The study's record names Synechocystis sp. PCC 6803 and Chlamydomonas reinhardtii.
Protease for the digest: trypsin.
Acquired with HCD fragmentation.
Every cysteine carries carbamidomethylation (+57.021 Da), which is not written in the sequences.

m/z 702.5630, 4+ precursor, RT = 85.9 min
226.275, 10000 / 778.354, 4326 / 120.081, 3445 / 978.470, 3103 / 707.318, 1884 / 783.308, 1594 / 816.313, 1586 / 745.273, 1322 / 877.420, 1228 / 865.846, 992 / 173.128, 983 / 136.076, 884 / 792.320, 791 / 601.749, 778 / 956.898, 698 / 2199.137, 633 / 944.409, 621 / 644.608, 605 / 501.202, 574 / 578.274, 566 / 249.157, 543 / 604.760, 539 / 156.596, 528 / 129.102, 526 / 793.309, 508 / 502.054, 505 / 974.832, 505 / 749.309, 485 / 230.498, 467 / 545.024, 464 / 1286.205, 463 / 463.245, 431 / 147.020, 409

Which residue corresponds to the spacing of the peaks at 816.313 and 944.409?
The spacing of 128.096 matches lysine (K), whose residue mass is 128.095.

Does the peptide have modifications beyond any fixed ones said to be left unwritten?
The answer is no.

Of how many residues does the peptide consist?
The peptide is 24 residues long.

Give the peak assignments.
y(4) 463.245, y(5) 578.274, y(6) 707.318, y(7) 778.354, y(8) 877.420, y(9) 978.470, b(4) 501.202, b(6) 745.273, b(7) 816.313, b(8) 944.409, b(10)++ 601.749, b(13)++ 792.320, b(14)++ 865.846, y(1)-H2O 129.102, b(13)-H2O++ 783.308, b(16)-H2O++ 956.898, imm(F) 120.081, imm(Y) 136.076

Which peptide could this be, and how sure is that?
RNDDEDAKEEMYSFVTVAEDQSTK, probability 99%

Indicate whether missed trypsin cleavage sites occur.
Yes, 2; the enzyme did not cut after R1 and K8.

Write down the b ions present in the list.
b4, b6, b7, b8, b10, b13 and b14.

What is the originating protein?
Large ribosomal subunit protein eL31 (RPL31, P45841, Chlamydomonas reinhardtii), residues 83 to 106 (other genes whose proteins hold it: 1).